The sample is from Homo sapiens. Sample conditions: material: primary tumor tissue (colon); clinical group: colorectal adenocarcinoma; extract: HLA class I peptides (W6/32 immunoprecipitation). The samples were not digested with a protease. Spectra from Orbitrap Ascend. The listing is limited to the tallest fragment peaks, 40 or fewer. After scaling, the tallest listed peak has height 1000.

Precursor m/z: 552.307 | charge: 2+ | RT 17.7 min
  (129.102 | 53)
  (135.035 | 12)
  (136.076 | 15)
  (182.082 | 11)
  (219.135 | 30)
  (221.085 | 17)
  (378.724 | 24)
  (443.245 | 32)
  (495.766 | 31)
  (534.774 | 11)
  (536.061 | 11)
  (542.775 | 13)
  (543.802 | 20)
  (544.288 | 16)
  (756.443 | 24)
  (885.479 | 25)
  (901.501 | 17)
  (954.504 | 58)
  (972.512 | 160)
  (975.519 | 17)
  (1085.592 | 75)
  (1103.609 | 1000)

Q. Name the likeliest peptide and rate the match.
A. KKRVEDESL 98%

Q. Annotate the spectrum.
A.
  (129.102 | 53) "?"
  (135.035 | 12) "?"
  (136.076 | 15) "?"
  (182.082 | 11) "?"
  (219.135 | 30) "y2"
  (221.085 | 17) "?"
  (378.724 | 24) "b6++"
  (443.245 | 32) "b7++"
  (495.766 | 31) "?"
  (534.774 | 11) "?"
  (536.061 | 11) "?"
  (542.775 | 13) "?"
  (543.802 | 20) "prec-NH3++"
  (544.288 | 16) "?"
  (756.443 | 24) "b6"
  (885.479 | 25) "b7"
  (901.501 | 17) "?"
  (954.504 | 58) "b8-H2O"
  (972.512 | 160) "b8"
  (975.519 | 17) "y8"
  (1085.592 | 75) "?"
  (1103.609 | 1000) "prec"

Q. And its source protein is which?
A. Cohesin subunit SA-1 (STAG1, Q8WVM7), residues 1086 to 1094.

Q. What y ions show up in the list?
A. y2 and y8.

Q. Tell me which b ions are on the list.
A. b6, b7 and b8.

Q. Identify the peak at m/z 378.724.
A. That's b6++ at m/z 378.724, in other words the first 6 residues (KKRVED), charge 2+.